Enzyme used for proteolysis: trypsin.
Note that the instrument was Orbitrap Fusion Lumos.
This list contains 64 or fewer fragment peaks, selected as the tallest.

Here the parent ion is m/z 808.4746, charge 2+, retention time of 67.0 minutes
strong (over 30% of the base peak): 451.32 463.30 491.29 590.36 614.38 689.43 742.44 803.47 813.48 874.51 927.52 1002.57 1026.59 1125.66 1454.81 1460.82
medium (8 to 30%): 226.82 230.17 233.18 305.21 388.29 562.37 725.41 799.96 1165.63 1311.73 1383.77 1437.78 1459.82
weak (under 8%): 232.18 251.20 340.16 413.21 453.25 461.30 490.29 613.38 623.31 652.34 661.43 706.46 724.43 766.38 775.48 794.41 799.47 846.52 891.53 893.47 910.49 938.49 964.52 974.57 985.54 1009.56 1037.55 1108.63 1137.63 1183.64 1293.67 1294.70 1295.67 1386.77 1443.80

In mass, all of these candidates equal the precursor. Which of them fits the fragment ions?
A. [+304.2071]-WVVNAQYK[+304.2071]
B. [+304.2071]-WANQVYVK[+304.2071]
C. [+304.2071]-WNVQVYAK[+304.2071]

(A)

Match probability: 0.99
Marked peaks:
mz,ion
305.21,tag ion
413.21,VNAQ internal
451.32,y1
463.30,a1
491.29,b1
562.37,a2
590.36,b2
614.38,y2
661.43,a3
689.43,b3
724.43,y3-H2O
725.41,y3-NH3
742.44,y3
775.48,a4
799.47,precursor-H2O(2+)
799.96,precursor-NH3(2+)
803.47,b4
813.48,y4
846.52,a5
874.51,b5
910.49,y5-NH3
927.52,y5
974.57,a6
985.54,b6-NH3
1002.57,b6
1009.56,y6-NH3
1026.59,y6
1108.63,y7-NH3
1125.66,y7
1137.63,a7
1165.63,b7